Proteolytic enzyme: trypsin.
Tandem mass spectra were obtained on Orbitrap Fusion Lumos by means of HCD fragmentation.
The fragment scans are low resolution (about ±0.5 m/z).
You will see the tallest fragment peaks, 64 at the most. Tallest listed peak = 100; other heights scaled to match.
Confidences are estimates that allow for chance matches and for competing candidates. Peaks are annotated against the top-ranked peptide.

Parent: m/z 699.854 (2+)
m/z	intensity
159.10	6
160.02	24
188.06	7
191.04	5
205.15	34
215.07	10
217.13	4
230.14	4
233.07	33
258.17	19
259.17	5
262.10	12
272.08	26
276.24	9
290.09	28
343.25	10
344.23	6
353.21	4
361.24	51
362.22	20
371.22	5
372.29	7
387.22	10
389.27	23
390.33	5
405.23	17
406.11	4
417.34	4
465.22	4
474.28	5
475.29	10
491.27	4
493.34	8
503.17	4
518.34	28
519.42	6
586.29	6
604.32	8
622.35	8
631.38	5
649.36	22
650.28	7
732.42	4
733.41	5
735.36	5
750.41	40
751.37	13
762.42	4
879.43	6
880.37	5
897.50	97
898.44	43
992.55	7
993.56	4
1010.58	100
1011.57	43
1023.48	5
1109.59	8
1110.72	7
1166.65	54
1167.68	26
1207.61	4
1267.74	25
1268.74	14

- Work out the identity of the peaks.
  276.24: y2, 405.23: y3, 518.34: y4, 750.41: y6, 897.50: y7, 1010.58: y8, 1109.59: y9, 1166.65: y10, 1267.74: y11, 233.07: b2, 290.09: b3, 389.27: b4, 258.17: y2-H2O, 387.22: y3-H2O, 879.43: y7-H2O, 992.55: y8-H2O, 215.07: b2-H2O, 272.08: b3-H2O, 371.22: b4-H2O, 205.15: a2, 262.10: a3, 361.24: a4, 474.28: a5, 649.36: y5 or b6, 390.33: b4 iso1, 406.11: y3 iso1, 519.42: y4 iso1, 751.37: y6 iso1, 898.44: y7 iso1, 1011.57: y8 iso1, 1110.72: y9 iso1, 1167.68: y10 iso1, 1268.74: y11 iso1

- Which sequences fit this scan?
  MTGVIFTMLEEK - 99%

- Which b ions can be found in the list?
  b2, b3 and b4.

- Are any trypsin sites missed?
  Count: 0.

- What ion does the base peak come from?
  What appears at m/z 1010.58 is y8, namely the last 8 residues (IFTMLEEK), charge 1+.

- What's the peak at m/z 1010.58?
  Identity of m/z 1010.58: y8 - the last 8 residues (IFTMLEEK), charge 1+.